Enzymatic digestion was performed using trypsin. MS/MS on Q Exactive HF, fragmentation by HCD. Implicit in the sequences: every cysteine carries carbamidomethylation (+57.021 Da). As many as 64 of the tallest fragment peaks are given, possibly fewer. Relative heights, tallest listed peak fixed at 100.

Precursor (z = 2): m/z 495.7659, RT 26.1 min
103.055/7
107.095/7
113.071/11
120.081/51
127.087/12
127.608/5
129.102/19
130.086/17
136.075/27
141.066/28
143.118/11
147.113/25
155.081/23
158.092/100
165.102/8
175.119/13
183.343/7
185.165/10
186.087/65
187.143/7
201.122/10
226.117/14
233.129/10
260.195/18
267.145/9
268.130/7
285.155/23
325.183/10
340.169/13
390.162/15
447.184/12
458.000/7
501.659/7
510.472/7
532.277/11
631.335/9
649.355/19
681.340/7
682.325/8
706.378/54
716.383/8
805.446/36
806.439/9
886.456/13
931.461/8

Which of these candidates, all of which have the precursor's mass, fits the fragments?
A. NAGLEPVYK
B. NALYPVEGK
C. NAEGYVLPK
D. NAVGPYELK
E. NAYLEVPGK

Best fit: D
The b and y ions that match come to 3 for A, 3 for B, 3 for C, 8 for D and 3 for E.

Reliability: almost certain, 99%
Assignments: 158.092 a2+, 186.087 b2+, 706.378 y6+, 805.446 y7+, 136.075 imm. Y, 147.113 y1+, 285.155 b3+, 155.081 internal-GP, 649.355 y5+, 129.102 y1-H2O+, 260.195 y2+, 130.086 y1-NH3+, 447.184 internal-GPYE, 127.087 internal-GP-CO, 325.183 y5++, 267.145 b3-H2O+, 268.130 b3-NH3+